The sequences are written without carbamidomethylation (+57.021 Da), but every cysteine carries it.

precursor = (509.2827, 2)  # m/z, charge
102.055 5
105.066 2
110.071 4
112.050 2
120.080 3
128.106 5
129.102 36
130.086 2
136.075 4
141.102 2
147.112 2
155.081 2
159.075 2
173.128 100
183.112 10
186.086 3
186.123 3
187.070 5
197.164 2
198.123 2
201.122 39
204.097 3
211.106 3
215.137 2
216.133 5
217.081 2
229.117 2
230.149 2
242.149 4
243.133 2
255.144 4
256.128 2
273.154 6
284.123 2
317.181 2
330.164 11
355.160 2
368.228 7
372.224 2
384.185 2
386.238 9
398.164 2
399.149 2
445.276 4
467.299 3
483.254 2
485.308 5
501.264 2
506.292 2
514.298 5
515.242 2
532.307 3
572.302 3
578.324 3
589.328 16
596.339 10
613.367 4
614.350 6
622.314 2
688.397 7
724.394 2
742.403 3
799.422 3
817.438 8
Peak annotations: y2 +QG at 204.10; y3 +L at 317.18; y4 +K at 445.28; y5 +S at 532.31; y6 +G at 589.33; y7 +V at 688.40; y8 +E at 817.44; b2 +SI at 201.12; b3 +E at 330.16; y2-H2O at 186.09; y2-NH3 at 187.07; y5-H2O at 514.30; y6-NH3 at 572.30; y8-H2O at 799.42; b2-H2O at 183.11; a2 at 173.13; internal-SK-H2O at 198.12; internal-EV-H2O at 211.11; internal-IE-CO at 215.14; internal-SK at 216.13; internal-EV at 229.12; internal-LQ at 242.15; internal-IE at 243.13; internal-GSK-H2O at 255.14; internal-GSK at 273.15; internal-VGSK at 372.22; internal-GSKL at 386.24; E immonium at 102.06
Suggested sequence: SIEVGSKLQG
Est. probability: 99%
Modified residues: none
Elemental formula: C43H76N12O16
Theoretical neutral mass: 1016.5502 Da
Share of listed intensity explained: 66%
Bonds covered: 7 of 9
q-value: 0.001
Organism: Bacillus subtilis
Cleavage: one end was not made by the enzyme

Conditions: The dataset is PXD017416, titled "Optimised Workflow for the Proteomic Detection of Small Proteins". Sample source (organism): Bacillus subtilis subsp. subtilis str. 168. Digestion enzyme: trypsin. The data were collected using HCD fragmentation.